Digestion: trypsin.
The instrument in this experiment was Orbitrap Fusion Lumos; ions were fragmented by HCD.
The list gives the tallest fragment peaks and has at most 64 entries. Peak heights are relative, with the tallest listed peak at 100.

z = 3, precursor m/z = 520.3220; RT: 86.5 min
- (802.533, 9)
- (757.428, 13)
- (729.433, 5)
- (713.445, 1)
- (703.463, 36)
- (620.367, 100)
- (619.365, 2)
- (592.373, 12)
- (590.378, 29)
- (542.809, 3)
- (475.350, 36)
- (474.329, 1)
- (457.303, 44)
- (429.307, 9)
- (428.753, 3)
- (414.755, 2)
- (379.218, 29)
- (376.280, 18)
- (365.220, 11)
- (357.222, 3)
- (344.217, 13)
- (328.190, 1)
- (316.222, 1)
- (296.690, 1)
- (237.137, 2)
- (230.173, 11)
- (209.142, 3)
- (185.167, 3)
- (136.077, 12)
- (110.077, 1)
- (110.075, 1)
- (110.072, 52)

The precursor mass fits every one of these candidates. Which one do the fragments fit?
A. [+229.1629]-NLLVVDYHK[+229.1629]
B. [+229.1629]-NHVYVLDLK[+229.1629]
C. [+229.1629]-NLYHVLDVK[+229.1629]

[+229.1629]-NLYHVLDVK[+229.1629], labeled C. Matched b and y ions by option: 3 for A, 2 for B and 12 for C.

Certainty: very strong
What each peak is:
ion	m/z
y1	376.280
y2	475.350
y3	590.378
y4	703.463
y5	802.533
b1	344.217
b2	457.303
b3	620.367
b4	757.428
b4 2+	379.218
b5 2+	428.753
b7 2+	542.809
a1	316.222
a2	429.307
a3	592.373
a4	729.433
internal-HV-CO	209.142
internal-HV	237.137
internal-VLD	328.190
imm. H	110.072
imm. Y	136.077
intact tag	230.173